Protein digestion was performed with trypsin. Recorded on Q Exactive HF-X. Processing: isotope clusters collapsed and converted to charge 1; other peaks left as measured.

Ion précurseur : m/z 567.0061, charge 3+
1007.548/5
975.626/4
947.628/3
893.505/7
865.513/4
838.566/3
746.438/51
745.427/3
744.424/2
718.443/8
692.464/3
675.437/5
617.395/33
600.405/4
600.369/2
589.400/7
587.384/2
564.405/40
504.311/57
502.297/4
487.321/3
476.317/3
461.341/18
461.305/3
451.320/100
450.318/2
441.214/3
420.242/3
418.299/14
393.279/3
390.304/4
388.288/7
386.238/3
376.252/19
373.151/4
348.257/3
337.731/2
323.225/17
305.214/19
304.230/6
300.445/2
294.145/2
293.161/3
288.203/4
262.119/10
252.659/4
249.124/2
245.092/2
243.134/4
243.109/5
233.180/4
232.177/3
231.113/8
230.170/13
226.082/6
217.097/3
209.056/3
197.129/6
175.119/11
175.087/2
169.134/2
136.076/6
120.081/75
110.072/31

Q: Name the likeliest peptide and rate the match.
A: [TMTpro]-AQLEFNQIK[TMTpro] (confidence 99%)

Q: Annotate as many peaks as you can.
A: imm(F) 120.081, internal-NQ 243.109, internal-LE 243.134, internal-FN 262.119, cleaved tag 305.214, a1 348.257, b1 376.252, y1 451.320, a2 476.317, b2 504.311, y2 564.405, a3 589.400, b3-NH3 600.369, b3 617.395, y3-NH3 675.437, y3 692.464, a4 718.443, b4 746.438, a5 865.513, b5 893.505, b6 1007.548